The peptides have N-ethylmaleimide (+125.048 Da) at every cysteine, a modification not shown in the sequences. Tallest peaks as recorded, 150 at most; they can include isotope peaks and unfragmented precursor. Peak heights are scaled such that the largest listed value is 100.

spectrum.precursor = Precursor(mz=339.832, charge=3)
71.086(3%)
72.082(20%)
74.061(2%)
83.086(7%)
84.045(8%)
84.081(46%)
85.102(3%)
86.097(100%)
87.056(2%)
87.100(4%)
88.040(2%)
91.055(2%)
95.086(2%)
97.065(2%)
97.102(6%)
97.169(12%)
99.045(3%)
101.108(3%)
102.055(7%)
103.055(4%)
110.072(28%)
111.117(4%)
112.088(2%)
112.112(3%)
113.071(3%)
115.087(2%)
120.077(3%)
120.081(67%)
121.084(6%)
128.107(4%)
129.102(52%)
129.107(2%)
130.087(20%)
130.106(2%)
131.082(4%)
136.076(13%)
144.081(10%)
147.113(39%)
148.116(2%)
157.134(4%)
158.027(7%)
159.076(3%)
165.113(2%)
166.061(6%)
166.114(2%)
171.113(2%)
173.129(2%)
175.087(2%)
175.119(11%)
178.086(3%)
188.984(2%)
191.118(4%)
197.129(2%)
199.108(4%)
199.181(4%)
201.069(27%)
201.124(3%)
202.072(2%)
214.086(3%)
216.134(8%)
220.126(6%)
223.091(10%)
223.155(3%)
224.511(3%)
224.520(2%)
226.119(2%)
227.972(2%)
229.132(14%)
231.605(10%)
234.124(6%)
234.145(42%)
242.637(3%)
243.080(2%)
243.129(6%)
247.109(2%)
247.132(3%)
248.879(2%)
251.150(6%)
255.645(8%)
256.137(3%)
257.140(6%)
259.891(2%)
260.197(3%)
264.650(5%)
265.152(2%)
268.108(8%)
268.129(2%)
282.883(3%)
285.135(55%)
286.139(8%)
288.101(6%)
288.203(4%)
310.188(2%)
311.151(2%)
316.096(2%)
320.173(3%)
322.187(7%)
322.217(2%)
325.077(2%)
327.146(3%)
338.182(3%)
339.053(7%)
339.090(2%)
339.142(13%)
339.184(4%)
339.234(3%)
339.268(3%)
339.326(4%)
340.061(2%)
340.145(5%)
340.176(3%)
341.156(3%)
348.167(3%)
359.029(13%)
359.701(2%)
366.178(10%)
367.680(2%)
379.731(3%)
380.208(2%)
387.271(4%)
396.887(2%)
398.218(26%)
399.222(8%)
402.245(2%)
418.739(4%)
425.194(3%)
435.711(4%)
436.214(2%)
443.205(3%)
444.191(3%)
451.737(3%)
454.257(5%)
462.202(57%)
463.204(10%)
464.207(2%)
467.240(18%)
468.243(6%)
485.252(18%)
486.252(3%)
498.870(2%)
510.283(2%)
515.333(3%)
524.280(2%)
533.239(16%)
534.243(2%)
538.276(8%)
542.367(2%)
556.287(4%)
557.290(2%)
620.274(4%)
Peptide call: FHISACSK
Probability: 0.99
Other possibilities: none close
Modifications: only the fixed ones; Elemental formula: C45H68N12O13S; Monoisotopic mass: 1016.4750 Da; Share of listed intensity explained: 63%; Bond coverage: 7 of 7; Protein: Protein clueless (clu, A1ZAB5); Protein positions: 338-345; Order not shown by the fragments: none
Peaks accounted for: 74.061 is y1 2+, 84.081 is imm K-NH3, 86.097 is imm L/I, 87.100 is imm L/I M+1, 101.108 is imm K, 110.072 is imm H, 120.081 is imm F, 121.084 is imm F M+1, 129.102 is y1-H2O, 130.087 is y1-NH3, 130.106 is y1-H2O M+1, 131.082 is int SA-CO, 147.113 is y1, 148.116 is y1 M+1, 159.076 is int SA, 173.129 is int IS-CO, 201.124 is int IS, 216.134 is y2-H2O, 223.091 is y3-NH3 2+, 223.155 is int HI-CO, 231.605 is y3 2+, 234.124 is b4-H2O 2+, 234.145 is y2, 243.129 is b4 2+, 251.150 is int HI, 257.140 is a2, 285.135 is b2, 286.139 is b2 M+1, 288.101 is int CS-CO, 316.096 is int CS, 320.173 is int HIS-H2O, 338.182 is int HIS, 380.208 is b3-H2O, 398.218 is b3, 399.222 is b3 M+1, 435.711 is y7 2+, 436.214 is y7 2+ M+1, 444.191 is y3-H2O, 462.202 is y3, 463.204 is y3 M+1, 464.207 is y3 M+2, 467.240 is b4-H2O, 468.243 is b4-H2O M+1, 485.252 is b4, 486.252 is b4 M+1, 533.239 is y4, 534.243 is y4 M+1, 538.276 is b5-H2O, 556.287 is b5, 557.290 is b5 M+1, 620.274 is y5

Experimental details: Organism of origin: Drosophila melanogaster. Conditions of this sample: strain: S2R+; material: cells; genotype: control knockdown (lacZ dsRNA). The digest was prepared with trypsin. Spectra were recorded on Q Exactive Plus using HCD fragmentation.